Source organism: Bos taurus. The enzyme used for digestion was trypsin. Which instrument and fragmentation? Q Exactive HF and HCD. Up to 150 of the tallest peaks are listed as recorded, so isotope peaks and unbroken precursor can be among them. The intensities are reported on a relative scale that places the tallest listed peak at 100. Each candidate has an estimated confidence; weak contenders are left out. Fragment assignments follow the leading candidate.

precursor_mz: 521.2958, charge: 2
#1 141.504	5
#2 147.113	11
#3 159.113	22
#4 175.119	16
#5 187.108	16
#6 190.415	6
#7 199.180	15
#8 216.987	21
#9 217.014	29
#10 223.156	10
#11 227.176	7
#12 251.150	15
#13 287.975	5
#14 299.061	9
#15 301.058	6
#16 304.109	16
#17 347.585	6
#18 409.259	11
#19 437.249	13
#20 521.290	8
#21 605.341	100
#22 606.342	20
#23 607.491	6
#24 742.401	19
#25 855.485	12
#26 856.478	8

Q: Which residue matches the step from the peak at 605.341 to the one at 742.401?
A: Measured gap 137.060 versus residue mass 137.059: a match to histidine (H).

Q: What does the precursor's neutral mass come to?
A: It comes to 1040.577 Da, via (m/z − 1.00728) × 2.

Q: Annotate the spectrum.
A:
m/z 175.12: y1
m/z 605.34: y5
m/z 742.40: y6
m/z 855.49: y7
m/z 187.11: b2
m/z 437.25: b4
m/z 159.11: a2
m/z 409.26: a4
m/z 223.16: IH-CO internal
m/z 251.15: IH internal
m/z 606.34: y5 13C

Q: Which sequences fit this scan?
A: SVIHPFVSR
Confidence: 99%

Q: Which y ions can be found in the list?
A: y1, y5, y6 and y7.

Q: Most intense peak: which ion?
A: For m/z 605.341, the assignment is y5: the last 5 residues (PFVSR), charge 1+.

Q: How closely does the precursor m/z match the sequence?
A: Theoretical m/z = 521.2956, thus error = +0.3 ppm.

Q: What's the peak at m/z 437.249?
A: Peak m/z 437.249 -> b4: the first 4 residues (SVIH), charge 1+.